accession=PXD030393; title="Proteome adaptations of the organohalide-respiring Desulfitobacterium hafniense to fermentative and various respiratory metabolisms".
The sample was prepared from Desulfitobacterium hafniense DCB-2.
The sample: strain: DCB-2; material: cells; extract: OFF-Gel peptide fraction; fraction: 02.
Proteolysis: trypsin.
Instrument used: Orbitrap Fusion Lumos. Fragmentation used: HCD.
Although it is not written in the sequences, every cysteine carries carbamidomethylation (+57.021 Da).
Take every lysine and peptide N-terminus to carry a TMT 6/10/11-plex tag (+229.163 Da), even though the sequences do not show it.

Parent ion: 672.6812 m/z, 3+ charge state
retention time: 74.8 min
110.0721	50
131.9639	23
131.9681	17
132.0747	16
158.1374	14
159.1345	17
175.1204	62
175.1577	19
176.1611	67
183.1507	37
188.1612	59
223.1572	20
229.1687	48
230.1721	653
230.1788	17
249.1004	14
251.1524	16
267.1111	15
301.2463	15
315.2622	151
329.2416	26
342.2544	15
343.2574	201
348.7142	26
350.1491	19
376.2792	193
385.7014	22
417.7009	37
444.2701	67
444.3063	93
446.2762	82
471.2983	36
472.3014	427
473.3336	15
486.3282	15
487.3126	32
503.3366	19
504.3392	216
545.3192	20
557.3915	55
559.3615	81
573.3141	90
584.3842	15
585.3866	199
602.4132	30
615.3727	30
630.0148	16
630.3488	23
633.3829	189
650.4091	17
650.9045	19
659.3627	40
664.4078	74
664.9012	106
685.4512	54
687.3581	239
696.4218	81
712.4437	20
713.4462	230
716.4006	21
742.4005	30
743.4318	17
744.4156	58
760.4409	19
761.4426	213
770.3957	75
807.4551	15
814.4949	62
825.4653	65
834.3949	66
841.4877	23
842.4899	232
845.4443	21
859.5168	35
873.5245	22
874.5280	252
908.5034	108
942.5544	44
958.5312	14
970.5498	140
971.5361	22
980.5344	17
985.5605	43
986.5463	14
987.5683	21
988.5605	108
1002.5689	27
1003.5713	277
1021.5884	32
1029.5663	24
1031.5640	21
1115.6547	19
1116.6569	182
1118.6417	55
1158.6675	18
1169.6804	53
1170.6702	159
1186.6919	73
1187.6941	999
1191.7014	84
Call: VDENM[+15.9949]PLM[+15.9949]EHISALR [90%]
Calculated monoisotopic mass: 2015.0019 Da
Precursor error: +9.9 ppm
Explained intensity: 24%
Bond coverage: 10 of 14
Species: Desulfitobacterium hafniense
Order not fixed by the main ion series: P6-M8, S12-L14
Fragment ions: immonium H = 110.0721, y(1) = 175.1204, cleaved tag = 230.1721, a(1) = 301.2463, b(1) = 329.2416, y(6)^2 = 348.7142, b(2) = 444.2701, y(4) = 446.2762, a(3) = 545.3192, y(5) = 559.3615, b(3) = 573.3141, a(4) = 659.3627, b(4) = 687.3581, y(6) = 696.4218, b(5)-CH4SO = 770.3957, y(7)-H2O = 807.4551, y(7) = 825.4653, b(5) = 834.3949, y(8)-CH4SO = 908.5034, b(7)-CH4SO = 980.5344, y(9)-CH4SO = 1021.5884, y(10)-CH4SO = 1118.6417
Looks chimeric with: LELQEQK, charge 2, m/z 673.41; its peaks: y(1) = 376.2792, b(2) = 472.3014, y(2) = 504.3392, b(3) = 585.3866, y(3) = 633.3829, b(4) = 713.4462, y(4) = 761.4426, b(5) = 842.4899, y(5) = 874.5280, b(6) = 970.5498, y(6) = 1003.5713